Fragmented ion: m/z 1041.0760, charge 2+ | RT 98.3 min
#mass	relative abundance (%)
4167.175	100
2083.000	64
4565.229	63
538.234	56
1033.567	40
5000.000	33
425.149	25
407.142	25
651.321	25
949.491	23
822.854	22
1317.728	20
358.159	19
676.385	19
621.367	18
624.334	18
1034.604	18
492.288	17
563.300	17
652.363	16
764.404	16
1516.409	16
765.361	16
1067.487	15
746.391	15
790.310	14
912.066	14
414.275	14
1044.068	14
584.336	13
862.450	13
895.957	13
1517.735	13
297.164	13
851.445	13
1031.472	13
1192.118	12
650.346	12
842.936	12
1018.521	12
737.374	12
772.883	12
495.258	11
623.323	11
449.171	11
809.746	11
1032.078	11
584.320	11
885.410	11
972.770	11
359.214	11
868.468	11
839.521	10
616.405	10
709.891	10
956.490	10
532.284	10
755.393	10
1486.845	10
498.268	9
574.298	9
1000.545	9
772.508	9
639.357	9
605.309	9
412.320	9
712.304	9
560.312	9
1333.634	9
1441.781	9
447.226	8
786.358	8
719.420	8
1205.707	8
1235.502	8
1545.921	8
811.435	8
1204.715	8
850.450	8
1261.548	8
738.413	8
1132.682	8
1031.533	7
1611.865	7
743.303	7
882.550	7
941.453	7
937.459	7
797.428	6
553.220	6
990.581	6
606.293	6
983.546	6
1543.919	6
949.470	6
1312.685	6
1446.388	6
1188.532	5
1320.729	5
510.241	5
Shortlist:
#1 C[+57.0215]TYILINAVPFIISEVTK [high]
Modifications: carbamidomethylation on C1
Elemental formula: C97H157N21O27S
Theoretical neutral mass: 2080.1279 Da
Precursor mass error: +4.6 ppm
Backbone bonds with an ion: 7 of 17
Neutral mass: 2080.137 Da
Stretches of unproven order: C1-Y3, N7-A8, V9-I12, S14-K18
Labelled peaks:
b3-18	407.14
b3	425.15
a4	510.24
b4	538.23
y5	563.30
a5	623.32
b5	651.32
y6	676.39
b6-18	746.39
b6	764.40
b8	949.49
b9-17	1031.53
p-18^2	1032.08
y10	1132.68
y12	1317.73
y14	1543.92

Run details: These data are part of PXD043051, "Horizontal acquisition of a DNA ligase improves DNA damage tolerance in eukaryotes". The sample was taken from Adineta vaga. Proteolytic enzyme: trypsin. What were the spectra measured on? timsTOF Pro.